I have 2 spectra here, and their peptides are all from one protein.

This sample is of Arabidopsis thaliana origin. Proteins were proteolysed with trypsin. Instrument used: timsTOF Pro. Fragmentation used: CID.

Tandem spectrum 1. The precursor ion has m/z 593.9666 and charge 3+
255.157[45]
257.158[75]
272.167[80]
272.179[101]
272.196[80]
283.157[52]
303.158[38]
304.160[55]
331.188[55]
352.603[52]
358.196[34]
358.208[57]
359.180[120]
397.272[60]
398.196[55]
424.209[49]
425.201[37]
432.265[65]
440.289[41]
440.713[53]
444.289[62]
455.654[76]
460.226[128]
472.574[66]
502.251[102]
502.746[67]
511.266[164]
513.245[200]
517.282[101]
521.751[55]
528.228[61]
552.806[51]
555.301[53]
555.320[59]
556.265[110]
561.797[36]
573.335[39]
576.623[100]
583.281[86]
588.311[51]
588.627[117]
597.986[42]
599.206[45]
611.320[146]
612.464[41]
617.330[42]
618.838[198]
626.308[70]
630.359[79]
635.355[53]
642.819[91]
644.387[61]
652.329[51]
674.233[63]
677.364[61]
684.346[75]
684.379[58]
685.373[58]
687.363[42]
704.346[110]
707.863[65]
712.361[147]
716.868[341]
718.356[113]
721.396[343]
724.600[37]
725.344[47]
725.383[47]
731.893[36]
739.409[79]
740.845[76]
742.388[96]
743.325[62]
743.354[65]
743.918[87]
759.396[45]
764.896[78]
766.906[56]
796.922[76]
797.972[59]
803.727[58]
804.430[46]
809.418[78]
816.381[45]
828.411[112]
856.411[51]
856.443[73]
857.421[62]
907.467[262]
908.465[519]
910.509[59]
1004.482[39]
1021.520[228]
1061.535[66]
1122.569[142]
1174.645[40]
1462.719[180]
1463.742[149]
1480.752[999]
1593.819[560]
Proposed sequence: WLGGMLTNWSTTEKR
Reliability: very strong
Could also be: none
What each peak is: 272.179 -> a2, 359.180 -> int. LGGM, 432.265 -> y3, 460.226 -> int. MLTN, 502.251 -> y8-H2O++, 502.746 -> y8-NH3++, 511.266 -> y8++, 561.797 -> y9++, 617.330 -> y5-NH3, 712.361 -> y12++, 721.396 -> y6, 759.396 -> b7, 856.411 -> b8-NH3, 907.467 -> y7, 1004.482 -> y8-NH3, 1021.520 -> y8, 1122.569 -> y9, 1462.719 -> y13-H2O, 1480.752 -> y13, 1593.819 -> y14

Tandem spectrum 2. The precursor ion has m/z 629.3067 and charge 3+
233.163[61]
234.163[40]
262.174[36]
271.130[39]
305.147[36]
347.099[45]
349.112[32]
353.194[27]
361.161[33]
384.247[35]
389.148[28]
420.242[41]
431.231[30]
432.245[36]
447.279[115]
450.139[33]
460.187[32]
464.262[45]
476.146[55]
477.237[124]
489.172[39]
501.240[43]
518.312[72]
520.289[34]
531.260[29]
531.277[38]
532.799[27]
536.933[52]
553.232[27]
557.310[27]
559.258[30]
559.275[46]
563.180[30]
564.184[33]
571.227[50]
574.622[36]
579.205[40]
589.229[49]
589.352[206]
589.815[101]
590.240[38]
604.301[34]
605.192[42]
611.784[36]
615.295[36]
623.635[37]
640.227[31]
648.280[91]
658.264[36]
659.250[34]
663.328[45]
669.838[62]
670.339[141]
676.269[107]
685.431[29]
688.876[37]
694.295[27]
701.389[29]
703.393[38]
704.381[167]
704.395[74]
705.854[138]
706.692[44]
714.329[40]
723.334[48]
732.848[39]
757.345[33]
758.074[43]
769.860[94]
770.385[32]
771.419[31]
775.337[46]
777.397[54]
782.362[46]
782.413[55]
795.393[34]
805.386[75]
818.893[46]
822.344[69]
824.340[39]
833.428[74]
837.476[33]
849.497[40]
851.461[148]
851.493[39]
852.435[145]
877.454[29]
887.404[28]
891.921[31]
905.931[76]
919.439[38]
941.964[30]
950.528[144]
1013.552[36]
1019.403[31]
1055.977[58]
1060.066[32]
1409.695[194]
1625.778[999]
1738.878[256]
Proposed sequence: FLSEAC[Carbamidomethyl]DLVFDAASRGK
Reliability: very strong
Could also be: none
What each peak is: 233.163 -> a2, 447.279 -> y4, 477.237 -> b4, 518.312 -> y5, 589.352 -> y6, 589.815 -> y11++, 623.635 -> precursor-NH3+++, 669.838 -> y12++, 704.381 -> y7, 769.860 -> y14++, 833.428 -> y8-H2O, 851.461 -> y8, 950.528 -> y9, 1409.695 -> y13, 1625.778 -> y15, 1738.878 -> y16

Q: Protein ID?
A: Small ribosomal subunit protein uS2c (rps2, P56797).

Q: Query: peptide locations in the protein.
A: FLSEACDLVFDAASRGK (53-69), WLGGMLTNWSTTEKR (100-114).

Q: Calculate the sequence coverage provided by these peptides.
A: The peptides cover 32 of the 236 residues, i.e. 14%.